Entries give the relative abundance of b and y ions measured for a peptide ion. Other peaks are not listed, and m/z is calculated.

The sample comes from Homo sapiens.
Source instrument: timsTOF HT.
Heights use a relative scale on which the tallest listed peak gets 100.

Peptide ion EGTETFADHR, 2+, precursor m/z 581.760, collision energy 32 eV
312.178 75 y2
427.205 64 y3
498.242 100 y4
645.310 75 y5
746.358 58 y6

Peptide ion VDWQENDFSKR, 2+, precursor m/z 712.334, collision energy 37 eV
303.214 47 y2
390.246 45 y3
401.182 99 b3
529.241 100 b4
537.314 31 y4
652.341 26 y5
658.283 26 b5
766.384 97 y6
772.326 54 b6
887.353 79 b7
895.427 89 y7
1023.485 62 y8
1034.421 41 b8
1209.565 34 y9
1324.592 68 y10

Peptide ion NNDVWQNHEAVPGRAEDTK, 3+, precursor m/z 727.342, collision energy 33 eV
248.160 53 y2
344.120 21 b3
437.225 100 y8²⁺
443.188 20 b4
586.799 16 y11²⁺
604.758 16 b10²⁺
629.268 12 b5
654.292 20 b11²⁺
712.350 28 y13²⁺
719.368 29 y6
776.379 47 y14²⁺
869.419 32 y15²⁺
873.442 31 y8
909.419 32 b16²⁺
918.953 20 y16²⁺
966.933 19 b17²⁺
976.466 11 y17²⁺
1008.428 16 b8
1017.457 23 b18²⁺
1033.488 14 y18²⁺
1043.548 16 y10
1137.471 11 b9
1307.576 11 b11

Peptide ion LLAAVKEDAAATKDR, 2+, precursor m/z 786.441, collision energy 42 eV
227.175 100 b2
661.363 48 y6
847.427 83 y8
1203.633 52 y11
1274.670 43 y12

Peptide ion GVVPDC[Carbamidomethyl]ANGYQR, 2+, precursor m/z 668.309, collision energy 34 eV
523.262 86 y4
637.305 85 y5
699.313 97 b7
708.342 52 y6
868.373 100 y7
1080.453 85 y9
1179.521 79 y10

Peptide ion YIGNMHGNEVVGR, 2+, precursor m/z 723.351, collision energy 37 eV
430.277 100 y4
716.318 56 b6
730.384 87 y7
867.443 71 y8
998.484 73 y9
1282.632 30 y12

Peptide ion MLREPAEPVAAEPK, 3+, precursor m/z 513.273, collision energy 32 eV
244.166 100 y2
314.168 19 b5²⁺
349.686 43 b6²⁺
356.205 35 y7²⁺
444.245 12 y4
456.245 40 y9²⁺
515.282 16 y5
530.276 25 b4
583.305 25 b11²⁺
614.351 40 y6
627.328 40 b5
696.353 26 b13²⁺
698.365 66 b6
711.404 38 y7
827.408 25 b7

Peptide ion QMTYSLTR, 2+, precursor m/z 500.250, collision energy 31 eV
260.106 32 b2
276.167 16 y2
389.251 14 y3
476.283 100 y4
639.346 10 y5
740.394 21 y6
825.381 5 b7
871.434 13 y7

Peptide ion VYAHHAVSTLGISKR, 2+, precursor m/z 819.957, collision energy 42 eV
471.235 73 b4
560.352 31 y5
608.294 100 b5
673.436 63 y6
679.331 29 b6
774.483 45 y7
1031.621 42 y10

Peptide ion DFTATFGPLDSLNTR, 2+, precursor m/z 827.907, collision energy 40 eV
263.103 18 b2
364.150 54 b3
390.210 39 y3
435.187 35 b4
536.235 100 b5
590.326 46 y5
683.304 41 b6
705.353 43 y6
740.325 35 b7
818.437 21 y7
915.489 25 y8
972.511 54 y9
1119.579 35 y10
1220.627 17 y11
1291.664 37 y12

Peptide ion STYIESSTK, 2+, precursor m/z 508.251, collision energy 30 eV
335.193 46 y3
352.150 47 b3
422.225 100 y4
465.234 40 b4
551.267 29 y5
594.277 35 b5
664.351 32 y6
827.415 28 y7
928.462 48 y8

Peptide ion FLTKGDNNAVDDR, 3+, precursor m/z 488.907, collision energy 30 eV
261.160 45 b2
290.146 62 y2
362.207 33 b3
405.173 53 y3
481.241 40 b9²⁺
504.241 100 y4
547.324 29 b5
552.257 39 y10²⁺
575.278 38 y5
602.781 50 y11²⁺
659.323 75 y12²⁺
662.351 35 b6
689.321 40 y6
776.394 30 b7
803.364 26 y7
890.437 37 b8
918.391 23 y8
975.413 22 y9
1103.508 15 y10

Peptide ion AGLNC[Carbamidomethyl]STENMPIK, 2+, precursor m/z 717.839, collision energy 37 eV
356.193 87 b4
357.250 48 y3
488.290 37 y4
516.224 66 b5
602.333 53 y5
603.255 33 b6
731.376 54 y6
832.423 100 y7
919.455 65 y8
1078.429 44 b10
1079.486 36 y9
1193.529 33 y10

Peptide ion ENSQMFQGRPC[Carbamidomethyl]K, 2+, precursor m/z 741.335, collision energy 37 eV
307.143 48 y2
404.196 100 y3
590.224 31 b5
617.319 40 y5
745.377 15 y6
892.446 56 y7
1023.486 33 y8